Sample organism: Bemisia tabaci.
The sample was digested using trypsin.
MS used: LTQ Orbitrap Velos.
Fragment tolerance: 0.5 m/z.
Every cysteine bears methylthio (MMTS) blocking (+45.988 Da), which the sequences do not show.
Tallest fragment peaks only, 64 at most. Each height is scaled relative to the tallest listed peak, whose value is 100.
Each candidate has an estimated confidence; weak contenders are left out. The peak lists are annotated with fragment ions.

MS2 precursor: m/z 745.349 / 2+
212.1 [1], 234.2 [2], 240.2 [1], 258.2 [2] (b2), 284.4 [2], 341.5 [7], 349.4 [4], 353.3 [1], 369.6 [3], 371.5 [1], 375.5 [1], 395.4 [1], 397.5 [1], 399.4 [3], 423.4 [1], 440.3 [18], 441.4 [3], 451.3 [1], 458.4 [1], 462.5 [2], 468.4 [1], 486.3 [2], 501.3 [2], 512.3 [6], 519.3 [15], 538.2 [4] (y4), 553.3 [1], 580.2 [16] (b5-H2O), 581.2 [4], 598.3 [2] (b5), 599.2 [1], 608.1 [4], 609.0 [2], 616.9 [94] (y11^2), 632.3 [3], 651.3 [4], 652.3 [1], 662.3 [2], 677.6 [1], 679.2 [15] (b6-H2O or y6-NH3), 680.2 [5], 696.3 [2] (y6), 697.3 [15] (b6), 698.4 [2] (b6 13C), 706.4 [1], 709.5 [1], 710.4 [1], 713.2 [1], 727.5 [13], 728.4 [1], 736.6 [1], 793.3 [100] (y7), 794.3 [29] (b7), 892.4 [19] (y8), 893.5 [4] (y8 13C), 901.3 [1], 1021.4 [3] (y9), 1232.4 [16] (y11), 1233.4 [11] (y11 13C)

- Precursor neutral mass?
  It is 1488.683 Da, since (m/z − 1.00728) × 2 gives that value.

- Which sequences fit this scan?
  EQPNEVPSAYEAR (99%)

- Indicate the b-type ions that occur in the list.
  b2, b5, b6 and b7.